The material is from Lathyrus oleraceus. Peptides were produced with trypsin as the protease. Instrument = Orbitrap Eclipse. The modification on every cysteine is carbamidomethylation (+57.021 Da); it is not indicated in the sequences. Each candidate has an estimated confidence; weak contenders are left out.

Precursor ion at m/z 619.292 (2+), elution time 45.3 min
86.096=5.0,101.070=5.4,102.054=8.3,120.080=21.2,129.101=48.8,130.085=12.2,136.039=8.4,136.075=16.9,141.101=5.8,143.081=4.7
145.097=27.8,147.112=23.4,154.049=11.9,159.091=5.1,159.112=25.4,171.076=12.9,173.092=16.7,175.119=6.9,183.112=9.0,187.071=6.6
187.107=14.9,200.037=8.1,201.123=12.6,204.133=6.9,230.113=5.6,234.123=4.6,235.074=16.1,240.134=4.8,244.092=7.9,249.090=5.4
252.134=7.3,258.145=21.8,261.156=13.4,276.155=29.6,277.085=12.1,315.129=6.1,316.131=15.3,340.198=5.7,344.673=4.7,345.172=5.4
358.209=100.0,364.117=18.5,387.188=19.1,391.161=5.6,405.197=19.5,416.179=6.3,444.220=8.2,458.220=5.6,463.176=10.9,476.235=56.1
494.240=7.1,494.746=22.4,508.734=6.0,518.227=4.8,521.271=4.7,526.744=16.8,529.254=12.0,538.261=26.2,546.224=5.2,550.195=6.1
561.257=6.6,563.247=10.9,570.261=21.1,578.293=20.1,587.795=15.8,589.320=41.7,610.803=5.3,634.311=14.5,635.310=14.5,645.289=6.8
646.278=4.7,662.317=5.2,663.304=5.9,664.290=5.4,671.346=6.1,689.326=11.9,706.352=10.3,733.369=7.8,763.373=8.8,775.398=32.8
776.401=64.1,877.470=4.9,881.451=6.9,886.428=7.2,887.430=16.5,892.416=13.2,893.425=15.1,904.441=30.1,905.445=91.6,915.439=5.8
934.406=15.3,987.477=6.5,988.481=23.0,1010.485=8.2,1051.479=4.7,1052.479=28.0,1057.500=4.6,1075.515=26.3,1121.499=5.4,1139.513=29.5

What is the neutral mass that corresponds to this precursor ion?
Result 1236.569 Da; calc: (m/z − 1.00728) × 2.

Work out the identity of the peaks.
147.112 = y1 +K, 276.155 = y2 +E, 405.197 = y3 +E, 476.235 = y4 +A, 589.320 = y5 +L, 775.398 = y6 +W, 904.441 = y7 +E, 1051.479 = y8 +M[Oxidation], 187.107 = b2 +VS, 129.101 = y1-H2O, 130.085 = y1-NH3, 258.145 = y2-H2O, 387.188 = y3-H2O, 458.220 = y4-H2O, 886.428 = y7-H2O, 987.477 = y8-CH4SO, 316.131 = b3-H2O, 159.112 = a2, 364.117 = int(SM[Oxidation]E), 550.195 = int(SM[Oxidation]EW), 86.096 = imm L/I, 102.054 = imm E, 159.091 = imm W

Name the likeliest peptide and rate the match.
VSM[Oxidation]EWLAEEK [99%]
Likely interfering peptide: TAENFVNSTGEQGYPGGK [z=3] - 173.092 = b2, 204.133 = y2, 261.156 = y3, 358.209 = y4, 416.179 = b4, 521.271 = y5, 563.247 = b5, 578.293 = y6, 662.317 = b6, 706.352 = y7, 892.416 = y9